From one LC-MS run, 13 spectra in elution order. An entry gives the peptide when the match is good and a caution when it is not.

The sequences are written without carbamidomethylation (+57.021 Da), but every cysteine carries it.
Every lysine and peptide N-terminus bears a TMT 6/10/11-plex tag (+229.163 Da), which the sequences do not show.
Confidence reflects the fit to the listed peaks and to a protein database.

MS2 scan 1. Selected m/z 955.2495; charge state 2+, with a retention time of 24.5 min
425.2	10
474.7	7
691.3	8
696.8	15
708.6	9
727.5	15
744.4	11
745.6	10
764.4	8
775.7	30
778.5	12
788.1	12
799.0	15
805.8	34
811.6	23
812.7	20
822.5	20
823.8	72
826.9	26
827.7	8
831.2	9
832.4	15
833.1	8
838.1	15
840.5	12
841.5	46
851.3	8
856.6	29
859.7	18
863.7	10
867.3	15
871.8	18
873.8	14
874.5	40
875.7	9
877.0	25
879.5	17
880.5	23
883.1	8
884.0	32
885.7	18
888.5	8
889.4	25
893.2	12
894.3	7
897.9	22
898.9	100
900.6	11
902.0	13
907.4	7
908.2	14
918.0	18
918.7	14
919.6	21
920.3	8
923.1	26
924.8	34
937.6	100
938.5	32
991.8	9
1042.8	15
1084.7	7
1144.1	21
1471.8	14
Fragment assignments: no ion series assigned
Hits: no confident match

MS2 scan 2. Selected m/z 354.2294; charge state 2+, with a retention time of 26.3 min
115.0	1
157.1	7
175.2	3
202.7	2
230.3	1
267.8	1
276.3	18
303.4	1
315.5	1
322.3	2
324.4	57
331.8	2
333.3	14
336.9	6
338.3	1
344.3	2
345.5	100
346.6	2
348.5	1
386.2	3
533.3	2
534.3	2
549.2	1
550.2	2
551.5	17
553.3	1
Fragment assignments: no ion series assigned
Hits: no confident match

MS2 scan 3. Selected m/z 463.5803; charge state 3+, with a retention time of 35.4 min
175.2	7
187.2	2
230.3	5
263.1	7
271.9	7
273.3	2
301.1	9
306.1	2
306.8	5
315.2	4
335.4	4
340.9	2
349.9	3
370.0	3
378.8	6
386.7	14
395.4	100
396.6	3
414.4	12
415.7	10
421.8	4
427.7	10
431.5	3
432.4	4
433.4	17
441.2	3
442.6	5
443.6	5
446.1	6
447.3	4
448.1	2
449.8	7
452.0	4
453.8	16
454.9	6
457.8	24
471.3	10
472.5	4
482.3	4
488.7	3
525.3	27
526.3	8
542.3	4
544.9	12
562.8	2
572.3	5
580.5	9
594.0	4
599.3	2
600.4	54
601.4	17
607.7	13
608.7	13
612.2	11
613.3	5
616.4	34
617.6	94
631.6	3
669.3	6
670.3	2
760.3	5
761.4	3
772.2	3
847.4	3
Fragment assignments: 175.2: y1 | 542.3: y4 | 315.2: y5++ | 395.4: y6++ | 544.9: y9++ | 414.4: b2 | 471.3: b3 | 600.4: b4 | 760.3: b5 | 847.4: b6 | 607.7: b9++ | 525.3: y4-NH3 | 612.2: y5-NH3 | 273.3: a1 | 457.8: precursor-H2O+++ | 526.3: y4-NH3 isotope | 601.4: b4 isotope | 613.3: y5-NH3 isotope | 761.4: b5 isotope
Hits:
#1 ALGECSPNRR	90%

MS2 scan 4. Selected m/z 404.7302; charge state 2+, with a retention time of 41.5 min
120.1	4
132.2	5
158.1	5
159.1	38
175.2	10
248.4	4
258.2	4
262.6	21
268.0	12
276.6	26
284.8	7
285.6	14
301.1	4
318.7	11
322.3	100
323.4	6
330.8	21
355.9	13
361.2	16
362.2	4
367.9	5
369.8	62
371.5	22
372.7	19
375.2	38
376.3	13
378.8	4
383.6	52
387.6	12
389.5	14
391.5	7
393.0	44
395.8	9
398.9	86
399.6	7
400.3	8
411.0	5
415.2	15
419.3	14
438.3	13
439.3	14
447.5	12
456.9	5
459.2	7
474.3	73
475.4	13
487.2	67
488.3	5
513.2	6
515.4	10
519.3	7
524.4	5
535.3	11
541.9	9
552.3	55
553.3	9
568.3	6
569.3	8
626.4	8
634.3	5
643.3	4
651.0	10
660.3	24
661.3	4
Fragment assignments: no ion series assigned
Hits: none found

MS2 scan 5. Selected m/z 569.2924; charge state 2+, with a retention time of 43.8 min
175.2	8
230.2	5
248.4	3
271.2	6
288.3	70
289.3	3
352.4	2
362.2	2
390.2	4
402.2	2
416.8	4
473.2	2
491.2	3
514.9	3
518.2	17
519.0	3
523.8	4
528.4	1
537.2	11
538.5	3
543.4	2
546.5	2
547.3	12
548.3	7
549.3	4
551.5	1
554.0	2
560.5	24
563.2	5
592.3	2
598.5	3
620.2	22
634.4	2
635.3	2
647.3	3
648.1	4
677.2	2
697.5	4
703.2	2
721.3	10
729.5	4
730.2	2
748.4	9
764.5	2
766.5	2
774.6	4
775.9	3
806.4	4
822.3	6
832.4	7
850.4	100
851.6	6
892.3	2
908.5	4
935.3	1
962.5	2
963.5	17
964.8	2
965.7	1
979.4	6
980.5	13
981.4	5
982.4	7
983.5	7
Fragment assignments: 175.2: y1 | 518.2: y4 | 647.3: y5 | 748.4: y6 | 390.2: b1 | 491.2: b2 | 620.2: b3 | 963.5: b6 | 362.2: a1 | 592.3: a3 | 560.5: precursor-H2O++
Hits:
#1 CTELETR	25%

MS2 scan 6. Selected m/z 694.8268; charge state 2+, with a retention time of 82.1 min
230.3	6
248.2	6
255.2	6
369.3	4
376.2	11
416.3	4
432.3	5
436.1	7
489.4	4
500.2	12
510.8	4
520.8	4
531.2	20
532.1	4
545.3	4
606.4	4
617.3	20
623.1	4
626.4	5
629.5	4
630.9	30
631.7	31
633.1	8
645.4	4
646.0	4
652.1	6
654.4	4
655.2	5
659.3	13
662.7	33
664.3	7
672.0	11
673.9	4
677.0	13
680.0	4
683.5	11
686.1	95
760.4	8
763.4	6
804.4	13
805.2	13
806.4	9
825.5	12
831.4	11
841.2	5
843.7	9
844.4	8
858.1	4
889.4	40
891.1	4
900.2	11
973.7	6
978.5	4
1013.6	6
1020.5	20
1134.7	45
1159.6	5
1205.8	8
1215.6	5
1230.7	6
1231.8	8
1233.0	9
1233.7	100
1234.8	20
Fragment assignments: no ion series assigned
Hits: unassigned

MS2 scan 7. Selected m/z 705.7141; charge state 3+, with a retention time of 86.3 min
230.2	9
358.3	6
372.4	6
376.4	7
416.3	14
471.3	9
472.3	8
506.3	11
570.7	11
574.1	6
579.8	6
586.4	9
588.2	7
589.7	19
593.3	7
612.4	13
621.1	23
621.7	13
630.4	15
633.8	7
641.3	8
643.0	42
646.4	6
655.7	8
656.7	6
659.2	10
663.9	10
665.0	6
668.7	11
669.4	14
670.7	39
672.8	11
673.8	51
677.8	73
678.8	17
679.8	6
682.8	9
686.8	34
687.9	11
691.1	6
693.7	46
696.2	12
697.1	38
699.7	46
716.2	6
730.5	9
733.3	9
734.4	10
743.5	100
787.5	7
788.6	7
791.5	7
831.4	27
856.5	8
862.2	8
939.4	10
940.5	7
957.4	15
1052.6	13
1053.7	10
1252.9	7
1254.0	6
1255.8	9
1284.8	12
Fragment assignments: no ion series assigned
Hits: unknown

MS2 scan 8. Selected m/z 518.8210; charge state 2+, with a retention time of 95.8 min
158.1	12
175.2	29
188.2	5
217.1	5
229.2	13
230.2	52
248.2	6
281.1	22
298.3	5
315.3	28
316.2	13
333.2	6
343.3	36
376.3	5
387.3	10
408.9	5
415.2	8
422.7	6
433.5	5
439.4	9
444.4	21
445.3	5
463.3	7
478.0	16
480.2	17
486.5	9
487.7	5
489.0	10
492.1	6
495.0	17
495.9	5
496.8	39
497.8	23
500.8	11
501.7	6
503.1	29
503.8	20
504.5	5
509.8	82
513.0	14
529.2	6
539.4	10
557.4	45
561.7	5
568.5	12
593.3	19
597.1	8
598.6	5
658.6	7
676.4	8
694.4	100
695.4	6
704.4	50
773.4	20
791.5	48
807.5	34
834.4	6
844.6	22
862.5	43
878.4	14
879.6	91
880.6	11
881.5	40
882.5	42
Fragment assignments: no ion series assigned
Hits: unassigned

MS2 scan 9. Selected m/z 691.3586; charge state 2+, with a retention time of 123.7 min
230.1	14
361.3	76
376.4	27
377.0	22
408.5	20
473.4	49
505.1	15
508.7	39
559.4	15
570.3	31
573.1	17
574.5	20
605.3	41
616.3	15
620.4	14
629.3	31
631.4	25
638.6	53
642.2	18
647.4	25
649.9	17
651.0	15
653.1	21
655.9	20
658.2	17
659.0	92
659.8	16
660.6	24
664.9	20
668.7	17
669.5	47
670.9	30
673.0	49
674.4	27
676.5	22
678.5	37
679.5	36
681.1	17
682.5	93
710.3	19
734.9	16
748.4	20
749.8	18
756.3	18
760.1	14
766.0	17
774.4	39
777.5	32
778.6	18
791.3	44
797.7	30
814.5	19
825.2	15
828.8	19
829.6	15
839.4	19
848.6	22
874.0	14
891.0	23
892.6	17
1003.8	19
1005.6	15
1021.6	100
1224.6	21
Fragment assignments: 361.3: y2 | 777.5: y5 | 1005.6: y7 | 605.3: b3 | 892.6: b5 | 1021.6: b6 | 682.5: precursor-H2O++ | 778.6: y5 isotope
Hits:
#1 FVEWTEWR	45%

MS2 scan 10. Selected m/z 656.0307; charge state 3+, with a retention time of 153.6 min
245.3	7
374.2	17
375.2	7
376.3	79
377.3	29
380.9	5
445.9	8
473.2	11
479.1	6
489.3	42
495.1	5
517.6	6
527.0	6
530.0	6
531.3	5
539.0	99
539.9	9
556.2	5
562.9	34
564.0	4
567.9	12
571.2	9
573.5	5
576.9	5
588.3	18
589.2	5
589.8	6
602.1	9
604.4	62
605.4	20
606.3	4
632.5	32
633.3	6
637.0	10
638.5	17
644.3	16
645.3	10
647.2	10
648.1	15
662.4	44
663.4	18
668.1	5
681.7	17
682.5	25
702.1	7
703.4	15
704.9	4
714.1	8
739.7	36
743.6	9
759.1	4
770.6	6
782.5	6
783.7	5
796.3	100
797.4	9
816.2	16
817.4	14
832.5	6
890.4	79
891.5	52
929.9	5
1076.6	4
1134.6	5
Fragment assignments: no ion series assigned
Hits: not identified

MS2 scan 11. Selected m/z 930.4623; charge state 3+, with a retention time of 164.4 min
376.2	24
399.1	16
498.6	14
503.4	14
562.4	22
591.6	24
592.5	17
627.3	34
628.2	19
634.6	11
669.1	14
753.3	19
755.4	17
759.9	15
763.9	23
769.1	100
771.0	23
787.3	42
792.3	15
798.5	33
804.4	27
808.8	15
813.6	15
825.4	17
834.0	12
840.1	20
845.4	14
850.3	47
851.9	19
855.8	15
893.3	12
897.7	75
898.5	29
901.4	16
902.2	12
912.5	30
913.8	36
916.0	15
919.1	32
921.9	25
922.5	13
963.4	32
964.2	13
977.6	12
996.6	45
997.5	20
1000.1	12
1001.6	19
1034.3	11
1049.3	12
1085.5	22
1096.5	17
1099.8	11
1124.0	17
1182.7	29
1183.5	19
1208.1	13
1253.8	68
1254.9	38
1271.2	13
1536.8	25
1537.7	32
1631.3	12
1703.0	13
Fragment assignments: 376.2: y1 | 562.4: y2 | 804.4: y11++ | 798.5: b5 | 1182.7: b8 | 627.3: b9++ or y8++ | 759.9: y10-H2O++ or b11-H2O++ | 769.1: y10++ or b11++ | 897.7: y12++ or b6 | 996.6: b7 or y14++ | 1253.8: b9 or y8 | 1536.8: b11 or y10 | 1183.5: b8 isotope
Hits:
#1 NPDLEVVWAPWDDVSCDWK	90%

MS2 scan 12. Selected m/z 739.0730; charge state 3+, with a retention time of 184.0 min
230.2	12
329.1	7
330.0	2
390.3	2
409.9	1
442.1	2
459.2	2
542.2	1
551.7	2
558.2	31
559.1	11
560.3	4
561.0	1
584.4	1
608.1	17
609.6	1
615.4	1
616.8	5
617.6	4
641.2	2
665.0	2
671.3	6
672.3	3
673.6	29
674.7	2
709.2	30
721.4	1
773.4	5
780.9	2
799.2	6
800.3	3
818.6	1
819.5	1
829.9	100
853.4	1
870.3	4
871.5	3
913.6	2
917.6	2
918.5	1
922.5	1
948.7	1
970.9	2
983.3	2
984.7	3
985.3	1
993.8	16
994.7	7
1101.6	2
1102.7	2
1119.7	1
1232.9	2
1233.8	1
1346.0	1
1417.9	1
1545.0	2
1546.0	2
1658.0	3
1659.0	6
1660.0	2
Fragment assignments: no ion series assigned
Hits: no peptide assigned

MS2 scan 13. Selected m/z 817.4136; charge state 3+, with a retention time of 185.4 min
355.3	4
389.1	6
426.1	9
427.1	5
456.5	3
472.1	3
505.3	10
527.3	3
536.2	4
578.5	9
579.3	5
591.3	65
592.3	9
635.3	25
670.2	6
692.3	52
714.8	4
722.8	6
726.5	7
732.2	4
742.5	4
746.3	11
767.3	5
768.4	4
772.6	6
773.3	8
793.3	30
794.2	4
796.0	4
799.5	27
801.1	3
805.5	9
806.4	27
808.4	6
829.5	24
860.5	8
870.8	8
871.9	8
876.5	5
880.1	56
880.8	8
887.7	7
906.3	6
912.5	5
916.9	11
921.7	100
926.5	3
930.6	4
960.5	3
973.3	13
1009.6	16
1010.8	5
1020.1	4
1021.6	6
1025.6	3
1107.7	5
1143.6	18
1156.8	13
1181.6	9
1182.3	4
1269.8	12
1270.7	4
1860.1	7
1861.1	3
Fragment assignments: no ion series assigned
Hits: unassigned

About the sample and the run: Sample origin: Paratrimastix pyriformis. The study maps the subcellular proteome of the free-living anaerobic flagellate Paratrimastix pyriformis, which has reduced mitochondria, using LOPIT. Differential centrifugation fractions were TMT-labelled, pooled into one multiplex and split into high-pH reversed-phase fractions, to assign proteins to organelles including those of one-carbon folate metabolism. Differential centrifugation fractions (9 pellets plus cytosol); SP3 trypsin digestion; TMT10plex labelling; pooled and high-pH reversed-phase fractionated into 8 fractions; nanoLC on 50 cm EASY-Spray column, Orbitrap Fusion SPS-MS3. Sample details: material: cells; tmt channels: differential centrifugation subcellular fractions (LOPIT). The proteins were cleaved with trypsin. Fragmentation: CID; instrument: Orbitrap Fusion. Expect fragment mass errors of up to 0.5 m/z.